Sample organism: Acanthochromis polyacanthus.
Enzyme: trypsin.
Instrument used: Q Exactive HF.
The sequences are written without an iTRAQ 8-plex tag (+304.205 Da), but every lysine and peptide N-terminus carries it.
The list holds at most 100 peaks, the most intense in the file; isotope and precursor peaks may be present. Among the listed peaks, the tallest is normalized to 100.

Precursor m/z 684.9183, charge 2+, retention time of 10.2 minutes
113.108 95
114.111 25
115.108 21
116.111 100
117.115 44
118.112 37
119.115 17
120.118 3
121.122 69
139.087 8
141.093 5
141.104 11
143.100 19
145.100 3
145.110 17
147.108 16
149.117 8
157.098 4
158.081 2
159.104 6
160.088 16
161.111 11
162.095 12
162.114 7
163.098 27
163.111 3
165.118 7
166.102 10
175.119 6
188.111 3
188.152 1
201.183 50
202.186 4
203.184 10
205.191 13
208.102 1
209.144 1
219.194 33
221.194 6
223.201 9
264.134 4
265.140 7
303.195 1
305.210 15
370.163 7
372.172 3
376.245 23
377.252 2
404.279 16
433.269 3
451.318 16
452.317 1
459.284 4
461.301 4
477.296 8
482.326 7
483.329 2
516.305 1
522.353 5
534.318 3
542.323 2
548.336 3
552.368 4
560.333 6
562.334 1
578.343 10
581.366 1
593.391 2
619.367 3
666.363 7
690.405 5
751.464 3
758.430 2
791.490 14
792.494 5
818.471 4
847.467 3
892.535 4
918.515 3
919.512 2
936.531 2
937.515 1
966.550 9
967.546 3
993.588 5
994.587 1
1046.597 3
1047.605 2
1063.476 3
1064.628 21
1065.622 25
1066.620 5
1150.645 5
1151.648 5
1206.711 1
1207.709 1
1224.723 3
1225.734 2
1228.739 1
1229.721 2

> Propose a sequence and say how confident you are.
1) ATTPTAAK, probability 99%

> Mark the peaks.
451.318 y1; 522.353 y2; 593.391 y3; 791.490 y5; 892.535 y6; 993.588 y7; 376.245 b1; 477.296 b2; 578.343 b3; 918.515 b7; 459.284 b2-H2O; 560.333 b3-H2O; 758.430 b5-H2O; 305.210 tag ion; 113.108 reporter; 114.111 reporter; 115.108 reporter; 116.111 reporter; 117.115 reporter; 118.112 reporter; 119.115 reporter; 120.118 reporter; 121.122 reporter; 377.252 b1 13C; 452.317 y1 13C; 792.494 y5 13C; 994.587 y7 13C
Likely co-fragmented peptide: VGSAAQTK, 2+, precursor 685.41. Ions: 461.301 b2; 548.336 b3; 552.368 y2; 619.367 b4; 690.405 b5; 751.464 y4; 919.512 b7; 966.550 y7